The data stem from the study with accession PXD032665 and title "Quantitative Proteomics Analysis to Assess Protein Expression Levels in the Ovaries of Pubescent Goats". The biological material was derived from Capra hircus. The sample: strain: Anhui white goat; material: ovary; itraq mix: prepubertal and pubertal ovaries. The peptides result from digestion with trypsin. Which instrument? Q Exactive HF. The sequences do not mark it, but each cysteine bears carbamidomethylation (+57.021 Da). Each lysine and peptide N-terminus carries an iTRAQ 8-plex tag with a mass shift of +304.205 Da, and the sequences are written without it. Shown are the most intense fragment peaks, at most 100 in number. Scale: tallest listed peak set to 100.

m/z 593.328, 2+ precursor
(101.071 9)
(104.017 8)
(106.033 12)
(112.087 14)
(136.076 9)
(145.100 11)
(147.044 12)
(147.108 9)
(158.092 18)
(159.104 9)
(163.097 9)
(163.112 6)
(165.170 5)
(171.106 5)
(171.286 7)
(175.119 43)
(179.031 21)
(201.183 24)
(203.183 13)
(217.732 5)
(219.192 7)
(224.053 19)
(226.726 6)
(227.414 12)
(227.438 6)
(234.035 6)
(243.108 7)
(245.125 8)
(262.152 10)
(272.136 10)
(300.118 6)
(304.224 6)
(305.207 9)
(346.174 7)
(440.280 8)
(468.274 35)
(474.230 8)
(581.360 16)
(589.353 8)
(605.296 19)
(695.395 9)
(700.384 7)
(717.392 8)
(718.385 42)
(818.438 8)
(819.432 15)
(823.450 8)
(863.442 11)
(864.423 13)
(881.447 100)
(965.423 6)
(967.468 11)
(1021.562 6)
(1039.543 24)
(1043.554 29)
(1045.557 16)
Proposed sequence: YLNQTSR [0.98]
Calculated mass: 1184.6456 Da | Intensity explained: 35% | Bond coverage: 6 of 6
Fragment ions:
m/z 175.119: y1
m/z 718.385: y6
m/z 468.274: b1
m/z 605.296: y5
m/z 158.092: y1-NH3
m/z 581.360: b2
m/z 112.087: imm(R-NH3)
m/z 262.152: y2
m/z 101.071: imm(Q)
m/z 695.395: b3
m/z 136.076: imm(Y)
m/z 474.230: y4-NH3
m/z 823.450: b4
m/z 440.280: a1
m/z 245.125: y2-NH3
m/z 700.384: y6-H2O
m/z 346.174: y3-NH3